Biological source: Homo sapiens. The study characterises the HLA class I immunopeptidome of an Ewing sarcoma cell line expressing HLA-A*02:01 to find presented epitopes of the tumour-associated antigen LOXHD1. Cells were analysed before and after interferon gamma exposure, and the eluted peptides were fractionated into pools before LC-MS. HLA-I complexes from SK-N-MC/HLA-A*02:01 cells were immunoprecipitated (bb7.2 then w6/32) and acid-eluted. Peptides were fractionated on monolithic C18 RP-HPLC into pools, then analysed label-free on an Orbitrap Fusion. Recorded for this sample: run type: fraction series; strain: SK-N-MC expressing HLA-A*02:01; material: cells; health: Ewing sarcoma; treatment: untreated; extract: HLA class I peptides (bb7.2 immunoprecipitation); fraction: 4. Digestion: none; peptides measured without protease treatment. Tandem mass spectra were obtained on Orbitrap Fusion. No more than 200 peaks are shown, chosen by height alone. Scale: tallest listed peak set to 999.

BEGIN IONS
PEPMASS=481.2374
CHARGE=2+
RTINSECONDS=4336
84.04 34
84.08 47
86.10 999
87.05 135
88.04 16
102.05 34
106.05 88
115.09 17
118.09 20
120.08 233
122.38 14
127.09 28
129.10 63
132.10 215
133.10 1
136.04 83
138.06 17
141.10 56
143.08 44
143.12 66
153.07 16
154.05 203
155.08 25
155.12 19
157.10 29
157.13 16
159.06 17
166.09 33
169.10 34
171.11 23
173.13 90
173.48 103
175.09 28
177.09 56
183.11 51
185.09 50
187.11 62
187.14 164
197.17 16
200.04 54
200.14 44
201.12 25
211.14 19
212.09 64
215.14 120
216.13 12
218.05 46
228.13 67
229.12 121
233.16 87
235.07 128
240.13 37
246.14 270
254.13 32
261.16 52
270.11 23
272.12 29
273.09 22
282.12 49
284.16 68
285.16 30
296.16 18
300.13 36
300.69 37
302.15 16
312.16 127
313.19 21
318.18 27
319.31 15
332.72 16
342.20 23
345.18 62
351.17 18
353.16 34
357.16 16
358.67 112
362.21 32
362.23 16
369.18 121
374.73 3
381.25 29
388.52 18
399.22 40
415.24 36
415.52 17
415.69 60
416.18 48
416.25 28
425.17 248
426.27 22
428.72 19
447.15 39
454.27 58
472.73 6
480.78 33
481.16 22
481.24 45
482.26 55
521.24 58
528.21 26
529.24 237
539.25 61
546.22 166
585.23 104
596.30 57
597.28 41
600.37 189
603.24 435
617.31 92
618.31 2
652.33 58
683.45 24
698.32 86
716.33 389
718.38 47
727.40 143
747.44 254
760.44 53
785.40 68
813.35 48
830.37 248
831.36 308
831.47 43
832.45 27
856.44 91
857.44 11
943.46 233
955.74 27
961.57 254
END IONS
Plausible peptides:
1. SM[Oxidation]PDVGLNL: 99%
Modified residues: oxidation on M2
Calculated mass: 960.4586 Da
Bonds covered: 6 of 8
From protein: Neuroblast differentiation-associated protein AHNAK (AHNAK, Q09666)
Organism: Homo sapiens
Precursor neutral mass: 960.460 Da
Peak assignments: immonium L/I (86.10), immonium N (87.05), immonium D (88.04), y1+ (132.10), y1+ 13C (133.10), y2-H2O+ (228.13), y2-NH3+ (229.12), b2+ (235.07), y2+ (246.14), internal DVG (272.12), internal GLN (285.16), internal PDV (312.16), y3-NH3+ (342.20), internal PDVG (369.18), y4-NH3+ (399.22), y4+ (416.25), b4+ (447.15), parent++ (481.24), internal PDVGL (482.26), b5-H2O+ (528.21), b6-CH4SO+ (539.25), b5+ (546.22), b6-H2O+ (585.23), internal PDVGLN (596.30), b6+ (603.24), b7-CH4SO+ (652.33), b7-H2O+ (698.32), b7+ (716.33), y7+ (727.40), b8-NH3+ (813.35), b8+ (830.37)